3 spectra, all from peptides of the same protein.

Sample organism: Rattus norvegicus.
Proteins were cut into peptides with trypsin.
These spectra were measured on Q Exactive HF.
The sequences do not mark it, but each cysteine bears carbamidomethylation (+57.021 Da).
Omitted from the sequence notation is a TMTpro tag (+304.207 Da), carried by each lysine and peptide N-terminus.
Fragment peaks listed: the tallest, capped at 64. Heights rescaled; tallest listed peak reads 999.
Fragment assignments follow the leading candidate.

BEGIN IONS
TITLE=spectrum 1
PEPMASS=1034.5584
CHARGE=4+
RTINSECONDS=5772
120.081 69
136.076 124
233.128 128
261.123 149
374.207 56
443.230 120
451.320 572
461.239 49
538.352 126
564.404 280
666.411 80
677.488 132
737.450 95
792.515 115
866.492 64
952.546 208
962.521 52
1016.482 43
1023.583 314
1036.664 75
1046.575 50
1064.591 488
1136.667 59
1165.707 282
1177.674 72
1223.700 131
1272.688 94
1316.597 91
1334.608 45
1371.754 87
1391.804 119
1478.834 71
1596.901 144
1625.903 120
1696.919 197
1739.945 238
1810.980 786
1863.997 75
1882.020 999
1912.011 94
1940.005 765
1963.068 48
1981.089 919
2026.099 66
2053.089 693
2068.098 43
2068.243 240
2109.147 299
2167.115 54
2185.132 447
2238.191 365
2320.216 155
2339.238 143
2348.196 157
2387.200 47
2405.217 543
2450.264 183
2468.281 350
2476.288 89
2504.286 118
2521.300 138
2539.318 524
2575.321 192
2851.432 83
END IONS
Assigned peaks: 1882.020 (b12); 1981.089 (b13); 1810.980 (b11); 451.320 (y1); 2539.318 (b18); 2238.191 (b15); 2468.281 (b17); 1023.583 (y6); 2109.147 (b14); 1165.707 (b5); 564.404 (y2); 1739.945 (b10); 952.546 (y5); 2450.264 (b17-H2O); 261.123 (internal PY); 1596.901 (y11); 2339.238 (b16); 2521.300 (b18-H2O); 677.488 (y3); 1223.700 (y8); 233.128 (internal PY-CO); 136.076 (Imm-Y); 1625.903 (b9); 1391.804 (b7); 792.515 (y4); 1036.664 (b4); 1863.997 (b12-H2O); 1478.834 (b8); 120.081 (Imm-F); 1136.667 (y7); 374.207 (internal PYI); 461.239 (internal PYIS); 1963.068 (b13-H2O); 2068.098 (prec 2+)
Suggested sequence: EGIKEPESFNAAVQETEAPYISIACDLIK (0.99)

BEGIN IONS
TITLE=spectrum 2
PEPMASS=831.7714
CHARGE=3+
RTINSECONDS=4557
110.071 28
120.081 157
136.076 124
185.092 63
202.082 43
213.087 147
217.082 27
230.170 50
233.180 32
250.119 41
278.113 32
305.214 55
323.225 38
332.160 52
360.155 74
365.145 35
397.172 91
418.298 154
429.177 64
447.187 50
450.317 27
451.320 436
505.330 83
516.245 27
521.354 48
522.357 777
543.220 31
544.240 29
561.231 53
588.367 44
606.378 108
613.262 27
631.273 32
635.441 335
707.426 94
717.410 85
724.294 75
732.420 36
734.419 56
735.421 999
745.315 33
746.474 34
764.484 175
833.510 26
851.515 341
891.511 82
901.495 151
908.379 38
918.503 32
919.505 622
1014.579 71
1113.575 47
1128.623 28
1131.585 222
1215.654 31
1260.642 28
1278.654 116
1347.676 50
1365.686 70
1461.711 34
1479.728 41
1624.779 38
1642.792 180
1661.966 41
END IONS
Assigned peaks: 735.421 (b4); 522.357 (y2); 919.505 (b6); 451.320 (y1); 851.515 (y5); 635.441 (y3); 1131.585 (b8); 1642.792 (b12); 764.484 (y4); 120.081 (Imm-F); 418.298 (b1); 901.495 (b6-H2O); 213.087 (internal PD); 136.076 (Imm-Y); 1278.654 (b9); 606.378 (b3); 707.426 (a4); 397.172 (internal PSPD); 717.410 (b4-H2O); 505.330 (b2); 891.511 (a6); 724.294 (internal PDFSNY); 360.155 (internal PDF); 1014.579 (y6); 1365.686 (b10); 185.092 (internal PS); 305.214 (tag ion); 561.231 (internal PDFSN); 447.187 (internal SPDF); 1347.676 (b10-H2O); 1113.575 (b8-H2O); 588.367 (b3-H2O); 202.082 (internal SN); 250.119 (internal NY-CO); 1479.728 (b11); 1624.779 (b12-H2O); 365.145 (internal SNY); 1461.711 (b11-H2O); 746.474 (y4-H2O); 278.113 (internal NY); 631.273 (internal PSPDFS); 1215.654 (y8); 544.240 (internal PSPDF); 1260.642 (b9-H2O); 1128.623 (y7); 217.082 (internal SE); 833.510 (y5-H2O)
Suggested sequence: LSTEPSPDFSNYSEIAK (0.99)

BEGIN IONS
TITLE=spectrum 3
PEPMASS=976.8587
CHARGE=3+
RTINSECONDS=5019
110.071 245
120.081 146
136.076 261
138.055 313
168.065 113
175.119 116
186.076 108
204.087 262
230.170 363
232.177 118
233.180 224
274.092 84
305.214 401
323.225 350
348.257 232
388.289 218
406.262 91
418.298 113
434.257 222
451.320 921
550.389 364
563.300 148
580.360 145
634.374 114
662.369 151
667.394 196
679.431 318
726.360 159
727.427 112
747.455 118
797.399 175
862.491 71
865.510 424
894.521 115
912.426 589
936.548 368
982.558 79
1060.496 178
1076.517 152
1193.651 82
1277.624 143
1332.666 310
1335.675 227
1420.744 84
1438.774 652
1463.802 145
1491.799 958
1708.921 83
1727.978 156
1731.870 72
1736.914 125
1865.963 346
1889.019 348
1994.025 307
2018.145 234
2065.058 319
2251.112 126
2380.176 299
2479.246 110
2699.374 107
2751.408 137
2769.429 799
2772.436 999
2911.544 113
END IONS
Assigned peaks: 1491.799 (b7); 451.320 (y1); 912.426 (b5); 865.510 (y4); 305.214 (tag ion); 936.548 (y5); 550.389 (y2); 679.431 (y3); 136.076 (Imm-Y); 434.257 (b1); 797.399 (b4); 726.360 (b3); 563.300 (b2); 120.081 (Imm-F); 1463.802 (a7); 406.262 (a1); 1420.744 (y9-NH3); 1193.651 (y7)
Suggested sequence: EEYADFKPFEQAWEVK (0.99)

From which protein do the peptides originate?
Reticulon-4 (Rtn4, Q9JK11).

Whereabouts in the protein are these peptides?
EEYADFKPFEQAWEVK (364-379), EGIKEPESFNAAVQETEAPYISIACDLIK (652-680), LSTEPSPDFSNYSEIAK (684-700).

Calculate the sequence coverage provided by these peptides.
5%, that is 62 of 1163 residues.